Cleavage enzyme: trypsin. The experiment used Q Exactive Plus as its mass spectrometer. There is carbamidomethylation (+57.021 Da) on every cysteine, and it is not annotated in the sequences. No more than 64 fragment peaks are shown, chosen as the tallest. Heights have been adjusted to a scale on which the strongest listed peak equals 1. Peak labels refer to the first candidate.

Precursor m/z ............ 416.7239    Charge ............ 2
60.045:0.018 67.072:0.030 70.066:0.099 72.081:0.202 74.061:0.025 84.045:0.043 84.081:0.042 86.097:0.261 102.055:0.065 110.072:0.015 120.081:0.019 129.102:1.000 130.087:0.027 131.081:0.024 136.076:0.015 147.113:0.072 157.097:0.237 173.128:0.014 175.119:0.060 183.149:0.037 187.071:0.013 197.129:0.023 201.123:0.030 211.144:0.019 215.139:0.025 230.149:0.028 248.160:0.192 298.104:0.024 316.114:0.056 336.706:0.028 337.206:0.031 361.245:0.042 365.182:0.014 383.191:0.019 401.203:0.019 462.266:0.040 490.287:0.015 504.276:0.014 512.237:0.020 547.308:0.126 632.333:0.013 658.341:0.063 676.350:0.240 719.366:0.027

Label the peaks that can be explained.
* 147.113 = y1+
* 248.160 = y2+
* 361.245 = y3+
* 490.287 = y4+
* 547.308 = y5+
* 676.350 = y6+
* 157.097 = b2+
* 130.087 = y1-NH3+
* 230.149 = y2-H2O+
* 658.341 = y6-H2O+
* 129.102 = a2+
* 187.071 = internal EG
* 197.129 = internal IT-H2O
* 215.139 = internal IT
* 298.104 = internal EGE-H2O
* 316.114 = internal EGE
* 401.203 = internal GEIT
* 72.081 = imm(V)
* 74.061 = imm(T)
* 84.045 = imm(E-H2O)
* 84.081 = imm(K-NH3)
* 86.097 = imm(L/I)
* 102.055 = imm(E)

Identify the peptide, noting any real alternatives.
* GVEGEITK: 99%

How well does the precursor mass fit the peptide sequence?
Against the calculated m/z of 416.7242, the error is -0.7 ppm.

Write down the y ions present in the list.
y1, y2, y3, y4, y5 and y6.

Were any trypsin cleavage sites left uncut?
No missed sites.

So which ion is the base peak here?
At m/z 129.102: a2+, corresponding to the first 2 residues (GV), charge 1+, minus CO.